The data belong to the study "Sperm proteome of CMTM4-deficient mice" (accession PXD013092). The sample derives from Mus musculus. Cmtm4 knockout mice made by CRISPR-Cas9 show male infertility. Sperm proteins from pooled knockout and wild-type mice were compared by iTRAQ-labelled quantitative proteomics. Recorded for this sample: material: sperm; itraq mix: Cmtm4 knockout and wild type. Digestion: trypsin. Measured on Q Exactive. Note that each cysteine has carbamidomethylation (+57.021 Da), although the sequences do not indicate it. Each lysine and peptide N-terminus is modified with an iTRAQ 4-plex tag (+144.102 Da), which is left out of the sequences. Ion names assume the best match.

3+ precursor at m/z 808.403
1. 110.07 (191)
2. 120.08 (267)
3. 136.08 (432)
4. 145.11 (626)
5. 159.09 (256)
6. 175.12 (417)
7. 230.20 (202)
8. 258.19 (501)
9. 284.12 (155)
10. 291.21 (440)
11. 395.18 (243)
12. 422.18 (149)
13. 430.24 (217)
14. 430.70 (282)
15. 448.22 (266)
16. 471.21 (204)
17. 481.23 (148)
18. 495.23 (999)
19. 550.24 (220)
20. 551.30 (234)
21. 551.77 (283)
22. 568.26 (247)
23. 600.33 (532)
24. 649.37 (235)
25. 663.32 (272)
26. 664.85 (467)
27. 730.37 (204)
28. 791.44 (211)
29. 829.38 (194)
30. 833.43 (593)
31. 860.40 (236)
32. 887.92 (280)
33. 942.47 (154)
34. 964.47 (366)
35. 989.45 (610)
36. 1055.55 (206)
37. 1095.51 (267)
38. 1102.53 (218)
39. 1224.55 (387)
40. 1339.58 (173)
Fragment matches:
y(1)	175.12
y(3)	422.18
y(4)	550.24
y(5)	663.32
y(7)	833.43
y(8)	964.47
y(9)	1095.51
y(10)	1224.55
y(11)	1339.58
y(13)++	887.92
b(1)	258.19
b(4)	649.37
b(7)++	600.33
b(8)++	664.85
b(9)++	730.37
a(1)	230.20
internal YDK	551.30
immonium Y	136.08
cleaved tag	145.11
ID: LIYDKYDEMMGLLQSCR [0.99]
Modifications: only the fixed ones; Explained intensity: 52%; Cleavages seen: 11 of 16; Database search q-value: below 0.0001; Precursor neutral mass: 2422.187 Da